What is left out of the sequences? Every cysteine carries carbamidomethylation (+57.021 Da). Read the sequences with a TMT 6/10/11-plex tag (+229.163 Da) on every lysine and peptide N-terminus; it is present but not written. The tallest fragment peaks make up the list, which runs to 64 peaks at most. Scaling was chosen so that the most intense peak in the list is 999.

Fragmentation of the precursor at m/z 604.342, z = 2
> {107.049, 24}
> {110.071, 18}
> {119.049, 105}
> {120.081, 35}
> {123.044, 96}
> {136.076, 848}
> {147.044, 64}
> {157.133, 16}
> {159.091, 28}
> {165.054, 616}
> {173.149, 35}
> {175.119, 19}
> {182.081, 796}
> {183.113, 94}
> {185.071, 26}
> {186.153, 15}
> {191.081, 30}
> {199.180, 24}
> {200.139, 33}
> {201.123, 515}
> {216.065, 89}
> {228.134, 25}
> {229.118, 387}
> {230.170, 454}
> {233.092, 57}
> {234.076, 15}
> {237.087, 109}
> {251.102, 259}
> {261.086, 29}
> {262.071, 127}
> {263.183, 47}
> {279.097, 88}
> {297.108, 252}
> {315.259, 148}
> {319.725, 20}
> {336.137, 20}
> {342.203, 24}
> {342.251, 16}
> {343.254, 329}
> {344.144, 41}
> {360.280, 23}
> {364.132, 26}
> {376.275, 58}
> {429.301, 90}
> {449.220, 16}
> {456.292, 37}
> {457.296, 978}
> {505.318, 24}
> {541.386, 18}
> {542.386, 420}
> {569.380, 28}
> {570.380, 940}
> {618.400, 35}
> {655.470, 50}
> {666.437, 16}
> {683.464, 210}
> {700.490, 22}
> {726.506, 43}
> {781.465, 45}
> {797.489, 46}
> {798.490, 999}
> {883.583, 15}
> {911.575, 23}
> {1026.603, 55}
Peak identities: y1 +Y = 182.081; y2 +D = 297.108; b1 +L = 343.254; b2 +N = 457.296; b3 +L = 570.380; b4 +L = 683.464; b5 +D = 798.490; b6 +L = 911.575; b7 +D = 1026.603; y2-H2O = 279.097; b4-NH3 = 666.437; b5-NH3 = 781.465; a1 = 315.259; a2 = 429.301; a3 = 542.386; a4 = 655.470; a6 = 883.583; internal NL-CO = 200.139; internal LD-CO = 201.123; internal NL = 228.134; internal LD = 229.118; internal LLD = 342.203; internal DLD = 344.144; imm Y = 136.076; intact tag = 230.170
First choice: LNLLDLDY
ID confidence: almost certain, 99%
Lower-ranked matches: -
Monoisotopic mass: 1206.6699 Da; Cleavages seen: 7 of 7; From protein: Collagen alpha-3(VI) chain (COL6A3, P12111); Position in protein: 2008-2015; Stretches of unproven order: none

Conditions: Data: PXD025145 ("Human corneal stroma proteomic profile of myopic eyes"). Derived from Homo sapiens. Recorded for this sample: run type: fraction series; material: corneal stroma tissue (surgical lenticule); clinical group: myopia; tmt channels: low myopia (3 pools) and high myopia (3 pools); fraction: fraction 5. Digest: trypsin. Setup: Q Exactive, HCD.